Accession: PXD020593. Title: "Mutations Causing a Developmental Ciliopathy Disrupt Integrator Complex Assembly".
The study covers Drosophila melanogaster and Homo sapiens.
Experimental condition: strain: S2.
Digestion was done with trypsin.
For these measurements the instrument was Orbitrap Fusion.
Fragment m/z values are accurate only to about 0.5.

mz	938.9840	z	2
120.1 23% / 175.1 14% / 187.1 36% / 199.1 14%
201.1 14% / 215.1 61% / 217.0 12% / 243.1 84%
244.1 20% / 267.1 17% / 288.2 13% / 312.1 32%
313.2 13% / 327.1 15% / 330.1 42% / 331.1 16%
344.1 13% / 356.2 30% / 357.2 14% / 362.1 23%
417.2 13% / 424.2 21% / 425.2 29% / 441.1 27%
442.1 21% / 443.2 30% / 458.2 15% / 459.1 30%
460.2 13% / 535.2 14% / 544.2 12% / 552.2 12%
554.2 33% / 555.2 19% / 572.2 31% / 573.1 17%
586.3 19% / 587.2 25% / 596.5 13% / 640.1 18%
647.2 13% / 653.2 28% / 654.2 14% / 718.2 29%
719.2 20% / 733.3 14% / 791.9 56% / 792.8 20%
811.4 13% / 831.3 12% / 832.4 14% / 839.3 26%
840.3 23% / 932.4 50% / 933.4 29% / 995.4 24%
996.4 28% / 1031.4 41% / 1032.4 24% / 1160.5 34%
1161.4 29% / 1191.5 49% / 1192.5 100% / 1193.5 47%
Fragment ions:
b2 215.1
y8 932.4
y9 1031.4
a2 187.1
y10 1160.5
y10 M+1 1161.4
y8 M+1 933.4
y6 718.2
b6-NH3 587.2
y9 M+1 1032.4
b3 362.1
immonium F 120.1
b6-H2O 586.3
y1 175.1
y5 647.2
y2 288.2
y3 417.2
b3-H2O 344.1
y7 831.3
Top candidate: TLFAGNLEVTIADDELR - confident, 99%
Explained intensity: 30%
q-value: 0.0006
Protein: RNA-binding protein spenito (nito, Q7KMJ6)
Organism: Drosophila melanogaster
Measured neutral mass: 1875.953 Da